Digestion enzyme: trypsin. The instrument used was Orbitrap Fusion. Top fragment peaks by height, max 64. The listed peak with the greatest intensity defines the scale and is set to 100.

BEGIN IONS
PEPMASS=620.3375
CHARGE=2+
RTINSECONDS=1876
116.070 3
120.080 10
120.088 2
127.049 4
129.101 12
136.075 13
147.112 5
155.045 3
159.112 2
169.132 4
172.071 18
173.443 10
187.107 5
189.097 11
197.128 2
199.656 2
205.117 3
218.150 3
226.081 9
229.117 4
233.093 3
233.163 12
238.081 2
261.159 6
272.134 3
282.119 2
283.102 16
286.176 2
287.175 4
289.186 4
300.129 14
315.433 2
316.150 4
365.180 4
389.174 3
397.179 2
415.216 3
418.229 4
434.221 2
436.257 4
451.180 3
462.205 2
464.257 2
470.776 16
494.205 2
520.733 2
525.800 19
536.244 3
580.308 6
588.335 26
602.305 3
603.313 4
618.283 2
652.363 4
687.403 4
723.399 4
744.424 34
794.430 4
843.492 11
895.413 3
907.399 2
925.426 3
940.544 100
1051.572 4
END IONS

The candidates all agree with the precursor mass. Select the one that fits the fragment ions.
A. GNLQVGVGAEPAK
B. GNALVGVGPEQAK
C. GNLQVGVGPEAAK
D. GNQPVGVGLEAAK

D. The b and y ion matches total 3 for A, 3 for B, 5 for C and 13 for D.

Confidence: 99%
Fragment ions: y1 = 147.112 | y2 = 218.150 | y3 = 289.186 | y4 = 418.229 | y6 = 588.335 | y7 = 687.403 | y8 = 744.424 | y9 = 843.492 | y10 = 940.544 | y10^2 = 470.776 | b2 = 172.071 | b3 = 300.129 | b4 = 397.179 | y1-18 = 129.101 | y11-17 = 1051.572 | y11-18^2 = 525.800 | b2-17 = 155.045 | b3-18 = 282.119 | b3-17 = 283.102 | b6-17 = 536.244 | a3 = 272.134 | internal-PV-28 = 169.132 | internal-PV = 197.128